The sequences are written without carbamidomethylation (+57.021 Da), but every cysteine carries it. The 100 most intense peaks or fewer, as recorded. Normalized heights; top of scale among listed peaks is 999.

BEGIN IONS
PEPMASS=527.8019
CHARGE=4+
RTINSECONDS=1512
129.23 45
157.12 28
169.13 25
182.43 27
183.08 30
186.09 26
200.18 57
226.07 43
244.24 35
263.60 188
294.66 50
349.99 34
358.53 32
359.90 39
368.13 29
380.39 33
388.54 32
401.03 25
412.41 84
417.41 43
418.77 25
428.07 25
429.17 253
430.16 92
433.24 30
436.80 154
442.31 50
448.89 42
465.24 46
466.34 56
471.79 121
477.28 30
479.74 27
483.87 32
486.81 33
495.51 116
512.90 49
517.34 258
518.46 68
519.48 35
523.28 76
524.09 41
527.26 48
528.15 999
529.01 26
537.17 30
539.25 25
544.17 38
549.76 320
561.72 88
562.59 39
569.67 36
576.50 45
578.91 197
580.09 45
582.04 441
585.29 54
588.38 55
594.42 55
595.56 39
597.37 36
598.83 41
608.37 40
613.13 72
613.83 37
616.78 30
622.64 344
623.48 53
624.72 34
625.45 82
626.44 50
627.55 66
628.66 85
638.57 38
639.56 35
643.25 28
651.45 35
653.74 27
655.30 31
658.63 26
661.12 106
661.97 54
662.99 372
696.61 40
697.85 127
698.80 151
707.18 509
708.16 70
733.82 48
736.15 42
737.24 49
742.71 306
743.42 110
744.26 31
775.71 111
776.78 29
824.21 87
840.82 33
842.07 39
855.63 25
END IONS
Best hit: [+43.0058]-RGTAPVAPQRPTPPARPAPK
Confidence in the match: tentative, 55%
Neutral mass: 2107.178 Da
Peaks accounted for:
- 200.18: b_1
- 244.24: y_2
- 263.60: b_5^2
- 412.41: y_4
- 417.41: y_8^2
- 429.17: b_4
- 430.16: b_4 M+1
- 594.42: y_11^2
- 622.64: b_18^3
- 625.45: b_6
- 638.57: b_12^2
- 658.63: y_12^2
- 707.18: y_13^2
- 742.71: y_14^2

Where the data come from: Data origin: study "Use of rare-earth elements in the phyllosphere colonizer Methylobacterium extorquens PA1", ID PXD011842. Sample organism: Methylorubrum extorquens PA1. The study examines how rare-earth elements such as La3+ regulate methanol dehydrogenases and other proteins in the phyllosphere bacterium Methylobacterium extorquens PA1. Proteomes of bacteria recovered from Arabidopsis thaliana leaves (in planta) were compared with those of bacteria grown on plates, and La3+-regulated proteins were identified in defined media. Digestion: trypsin. Spectra were recorded on Orbitrap Fusion using HCD fragmentation. The fragment scans are low resolution (about ±0.5 m/z).